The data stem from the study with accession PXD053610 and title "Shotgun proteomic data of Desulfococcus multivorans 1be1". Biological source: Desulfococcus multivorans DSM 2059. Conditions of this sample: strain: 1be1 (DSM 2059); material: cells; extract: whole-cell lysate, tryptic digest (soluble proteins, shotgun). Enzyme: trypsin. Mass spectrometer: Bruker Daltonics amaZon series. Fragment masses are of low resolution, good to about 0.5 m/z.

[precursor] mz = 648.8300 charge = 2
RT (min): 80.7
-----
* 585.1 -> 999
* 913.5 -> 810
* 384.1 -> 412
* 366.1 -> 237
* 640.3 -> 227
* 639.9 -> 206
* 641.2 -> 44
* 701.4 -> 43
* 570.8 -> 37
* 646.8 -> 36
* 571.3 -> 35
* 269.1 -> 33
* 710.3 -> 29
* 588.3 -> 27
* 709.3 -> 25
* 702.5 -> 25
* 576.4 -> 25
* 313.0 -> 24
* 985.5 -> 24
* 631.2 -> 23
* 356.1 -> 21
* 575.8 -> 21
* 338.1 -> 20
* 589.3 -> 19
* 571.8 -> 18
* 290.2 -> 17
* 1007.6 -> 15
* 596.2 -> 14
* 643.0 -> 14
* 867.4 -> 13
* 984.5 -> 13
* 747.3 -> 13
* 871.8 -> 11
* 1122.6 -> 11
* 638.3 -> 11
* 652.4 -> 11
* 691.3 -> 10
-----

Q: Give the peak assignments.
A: 290.2 (y2 +DR) | 588.3 (y5 +NAL) | 701.4 (y6 +L) | 913.5 (y8 +PD) | 585.1 (y11^2 +PSA) | 313.0 (b4) | 384.1 (b5 +A) | 596.2 (b7 +PD) | 709.3 (b8 +L) | 1007.6 (b11 +NAL) | 571.3 (y5-NH3) | 575.8 (y11-H2O^2) | 366.1 (b5-H2O) | 691.3 (b8-H2O) | 356.1 (a5) | 639.9 (parent-H2O^2) | 702.5 (y6 M+1)

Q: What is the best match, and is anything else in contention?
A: GAPSAPDLNALDR
Estimated confidence: firm

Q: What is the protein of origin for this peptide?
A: Beta-lactamase domain protein (dsmv_1269, S7VFL1), residues 365 to 377.

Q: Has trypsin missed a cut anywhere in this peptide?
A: Missed cleavages: none.